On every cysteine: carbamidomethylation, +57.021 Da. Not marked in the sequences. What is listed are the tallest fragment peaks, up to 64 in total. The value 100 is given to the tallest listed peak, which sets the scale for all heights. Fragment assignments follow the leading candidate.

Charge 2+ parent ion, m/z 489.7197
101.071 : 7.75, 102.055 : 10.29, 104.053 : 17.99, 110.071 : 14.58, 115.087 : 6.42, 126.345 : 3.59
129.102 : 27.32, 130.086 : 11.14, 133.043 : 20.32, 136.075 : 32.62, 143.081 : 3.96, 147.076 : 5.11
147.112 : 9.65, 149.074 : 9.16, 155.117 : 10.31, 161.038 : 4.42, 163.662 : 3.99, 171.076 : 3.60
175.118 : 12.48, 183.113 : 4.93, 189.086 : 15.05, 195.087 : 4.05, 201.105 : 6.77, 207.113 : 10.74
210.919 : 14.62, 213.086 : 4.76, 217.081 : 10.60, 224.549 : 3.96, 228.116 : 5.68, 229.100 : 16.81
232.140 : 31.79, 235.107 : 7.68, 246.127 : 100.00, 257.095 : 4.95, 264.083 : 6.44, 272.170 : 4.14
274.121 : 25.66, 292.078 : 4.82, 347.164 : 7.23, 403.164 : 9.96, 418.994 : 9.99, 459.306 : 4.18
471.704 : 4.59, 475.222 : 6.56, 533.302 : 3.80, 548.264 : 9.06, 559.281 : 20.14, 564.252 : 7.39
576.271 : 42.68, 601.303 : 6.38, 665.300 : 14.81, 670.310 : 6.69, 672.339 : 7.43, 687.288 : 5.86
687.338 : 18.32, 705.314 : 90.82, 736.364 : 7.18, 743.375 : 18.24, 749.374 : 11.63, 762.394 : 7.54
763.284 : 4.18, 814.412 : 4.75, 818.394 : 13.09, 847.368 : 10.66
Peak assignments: y1 +R = 175.118, y2 +G = 232.140, y3 +D = 347.164, y4 +Q = 475.222, y5 +T = 576.271, y6 +E = 705.314, y7 +L = 818.394, b2 +CL = 274.121, b3 +E = 403.164, a1 = 133.043, a2 = 246.127, Imm-Q = 101.071, Imm-E = 102.055
Peptide matches:
1. CLETQDGR, probability 0.99
Molecular formula: C37H63N13O16S
Calculated mass: 977.4236 Da
Mass error: +1.2 ppm
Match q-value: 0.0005
Observed mass: 977.425 Da
Order taken from the database: none

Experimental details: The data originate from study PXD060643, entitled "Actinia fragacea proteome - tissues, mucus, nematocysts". Material from Actinia fragacea was analysed. Experimental condition: material: nematocysts; extract: SDT buffer protein extract, trypsin digest. For digestion, trypsin was used. What were the spectra measured on? Q Exactive HF.